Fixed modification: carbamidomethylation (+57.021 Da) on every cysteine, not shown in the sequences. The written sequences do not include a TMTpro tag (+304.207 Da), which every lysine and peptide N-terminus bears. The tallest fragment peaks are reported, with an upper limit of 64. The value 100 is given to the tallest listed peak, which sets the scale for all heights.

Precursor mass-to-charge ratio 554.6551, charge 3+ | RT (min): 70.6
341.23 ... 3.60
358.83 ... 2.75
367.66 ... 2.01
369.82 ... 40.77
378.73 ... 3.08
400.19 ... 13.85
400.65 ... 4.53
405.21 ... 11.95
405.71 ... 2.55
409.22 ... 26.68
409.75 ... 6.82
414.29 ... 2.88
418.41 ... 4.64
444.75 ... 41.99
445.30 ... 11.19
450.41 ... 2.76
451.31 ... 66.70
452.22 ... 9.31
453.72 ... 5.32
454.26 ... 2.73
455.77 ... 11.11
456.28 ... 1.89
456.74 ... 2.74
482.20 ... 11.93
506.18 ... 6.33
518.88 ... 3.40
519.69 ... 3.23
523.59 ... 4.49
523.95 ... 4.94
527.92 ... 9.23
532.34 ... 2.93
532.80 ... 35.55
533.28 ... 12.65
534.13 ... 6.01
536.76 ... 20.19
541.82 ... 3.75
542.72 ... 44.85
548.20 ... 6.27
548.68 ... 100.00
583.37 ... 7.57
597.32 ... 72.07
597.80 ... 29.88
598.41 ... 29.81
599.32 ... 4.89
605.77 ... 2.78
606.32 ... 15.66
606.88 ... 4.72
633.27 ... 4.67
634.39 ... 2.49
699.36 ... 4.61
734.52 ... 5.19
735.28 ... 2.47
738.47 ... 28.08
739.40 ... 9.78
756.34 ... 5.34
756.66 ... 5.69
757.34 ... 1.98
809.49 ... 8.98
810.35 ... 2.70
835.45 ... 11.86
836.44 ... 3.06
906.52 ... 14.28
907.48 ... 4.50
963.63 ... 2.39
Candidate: AWATTAGTFK
Probability: 99%
Other contenders: -
Mods: only the fixed ones
Calculated monoisotopic mass: 1660.9434 Da
Source protein: Cholesterol esterase (KY5_5546, A0A291QGF0)
Position in protein: 181-190
Protein's organism: Streptomyces formicae
Neutral mass: 1660.943 Da
Annotated peaks:
451.31 y1
699.36 y3
756.34 y4
414.29 y5++
633.27 b3
734.52 b4
835.45 b5
906.52 b6
963.63 b7
482.20 b7++
532.80 b8++
606.32 b9++
738.47 y4-H2O
809.49 y5-H2O
405.21 y5-H2O++
455.77 y6-H2O++
409.22 b5-H2O++
444.75 b6-H2O++
597.32 b9-H2O++
548.68 p-H2O+++
452.22 y1 isotope
634.39 b3 isotope
739.40 y4-H2O isotope
810.35 y5-H2O isotope
836.44 b5 isotope
907.48 b6 isotope

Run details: Sample from Streptomyces formicae. Conditions of this sample: material: whole-cell biomass; medium: SFM agar; time: 5 days growth. Peptides were produced with trypsin as the protease. MS/MS on Orbitrap Eclipse, fragmentation by CID. Low-resolution MS/MS; allow 0.5 m/z on fragment masses.